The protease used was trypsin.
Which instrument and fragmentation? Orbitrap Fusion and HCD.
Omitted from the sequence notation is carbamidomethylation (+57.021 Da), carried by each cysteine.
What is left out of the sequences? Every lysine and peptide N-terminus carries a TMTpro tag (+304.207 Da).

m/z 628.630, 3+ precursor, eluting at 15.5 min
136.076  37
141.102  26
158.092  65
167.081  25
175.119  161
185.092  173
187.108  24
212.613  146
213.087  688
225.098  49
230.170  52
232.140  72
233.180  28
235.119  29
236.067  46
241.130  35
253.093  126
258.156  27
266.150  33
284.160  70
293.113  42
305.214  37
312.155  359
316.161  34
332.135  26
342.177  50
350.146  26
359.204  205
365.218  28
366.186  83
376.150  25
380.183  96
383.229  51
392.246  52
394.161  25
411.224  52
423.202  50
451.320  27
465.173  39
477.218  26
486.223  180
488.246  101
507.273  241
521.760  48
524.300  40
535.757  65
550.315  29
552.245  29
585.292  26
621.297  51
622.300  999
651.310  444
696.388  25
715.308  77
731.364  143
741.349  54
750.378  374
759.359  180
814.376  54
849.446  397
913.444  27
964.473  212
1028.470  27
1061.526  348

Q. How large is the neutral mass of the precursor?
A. By the relation M = (m/z − 1.00728) × 3, M is 1882.868 Da.

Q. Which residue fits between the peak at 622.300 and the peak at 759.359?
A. The separation is 137.059, consistent with histidine (H) at residue mass 137.059.

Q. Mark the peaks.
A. 175.119: y1+ +R | 423.202: y3+ +TM(ox) | 552.245: y4+ +E | 715.308: y5+ +Y | 814.376: y6+ +V | 913.444: y7+ +V | 1028.470: y8+ +D | 392.246: b1+ +S | 507.273: b2+ +D | 622.300: b3+ +D | 759.359: b4+ +H | 380.183: b4++ | 486.223: b6++ +PD | 535.757: b7++ +V | 585.292: b8++ +V | 158.092: y1-NH3+ | 258.156: y2-CH4SO+ | 359.204: y3-CH4SO+ | 488.246: y4-CH4SO+ | 651.310: y5-CH4SO+ | 750.378: y6-CH4SO+ | 849.446: y7-CH4SO+ | 964.473: y8-CH4SO+ | 1061.526: y9-CH4SO+ | 741.349: b4-H2O+ | 477.218: b6-H2O++ | 731.364: a4+ | 312.155: internal PDV | 350.146: internal DHP | 376.150: internal YET-H2O | 394.161: internal YET | 411.224: internal PDVV | 465.173: internal DDHP | 136.076: Imm-Y | 305.214: cleaved tag

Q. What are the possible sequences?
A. SDDHPDVVYETM(ox)R, probability 99%

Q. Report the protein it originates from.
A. Adaptor protein, phosphotyrosine interacting with PH domain and leucine zipper 1 (Appl1, A0ABK0M7T7), residues 526 to 538.

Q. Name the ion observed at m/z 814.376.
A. The peak at m/z 814.376 comes from y6+, that is, the last 6 residues (VYETMR), charge 1+.

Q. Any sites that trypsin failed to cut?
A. Zero.

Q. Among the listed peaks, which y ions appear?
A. y1, y3, y4, y5, y6, y7 and y8.